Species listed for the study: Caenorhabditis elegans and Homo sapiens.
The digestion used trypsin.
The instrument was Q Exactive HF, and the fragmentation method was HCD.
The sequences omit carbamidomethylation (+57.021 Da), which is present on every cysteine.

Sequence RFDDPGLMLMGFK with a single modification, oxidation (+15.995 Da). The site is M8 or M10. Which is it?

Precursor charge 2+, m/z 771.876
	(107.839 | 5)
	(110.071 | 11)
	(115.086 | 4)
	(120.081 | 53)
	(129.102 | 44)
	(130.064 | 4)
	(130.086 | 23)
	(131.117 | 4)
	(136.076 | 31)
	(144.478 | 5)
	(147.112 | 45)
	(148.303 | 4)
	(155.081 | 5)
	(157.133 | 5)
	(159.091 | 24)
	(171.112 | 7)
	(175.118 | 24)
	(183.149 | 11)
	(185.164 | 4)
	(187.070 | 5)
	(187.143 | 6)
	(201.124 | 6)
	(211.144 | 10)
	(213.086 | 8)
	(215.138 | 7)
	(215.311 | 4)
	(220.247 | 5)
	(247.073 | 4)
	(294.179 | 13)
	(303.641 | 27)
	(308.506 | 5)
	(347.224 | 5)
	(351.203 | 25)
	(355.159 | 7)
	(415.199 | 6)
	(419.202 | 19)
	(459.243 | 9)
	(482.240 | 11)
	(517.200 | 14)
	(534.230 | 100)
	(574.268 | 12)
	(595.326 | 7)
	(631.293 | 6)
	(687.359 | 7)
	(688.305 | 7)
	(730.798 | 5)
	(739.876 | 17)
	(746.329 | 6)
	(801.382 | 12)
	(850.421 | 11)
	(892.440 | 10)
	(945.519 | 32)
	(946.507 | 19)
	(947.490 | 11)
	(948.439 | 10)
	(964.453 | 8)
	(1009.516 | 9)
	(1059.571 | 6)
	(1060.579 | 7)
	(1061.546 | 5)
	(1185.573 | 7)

Compatible with y4 at 482.240, y5 at 595.326 and b8 at 948.439: M8. Not compatible: M10. The modification is placed on M8, which gives RFDDPGLM(+15.99)LMGFK.

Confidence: almost certain
Fragment assignments:
immonium F: 120.081
y1-H2O: 129.102
y1-NH3: 130.086
y1: 147.112
internal PG: 155.081
internal GL: 171.112
internal DP: 213.086
y2: 294.179
y3: 351.203
internal PGLM(+15.99): 415.199
b3: 419.202
y4: 482.240
b4-NH3: 517.200
b4: 534.230
y5: 595.326
b5: 631.293
b6: 688.305
precursor-CH4SO²⁺: 739.876
b7: 801.382
y9-CH4SO: 945.519
b8: 948.439
y9: 1009.516
b11-CH4SO: 1185.573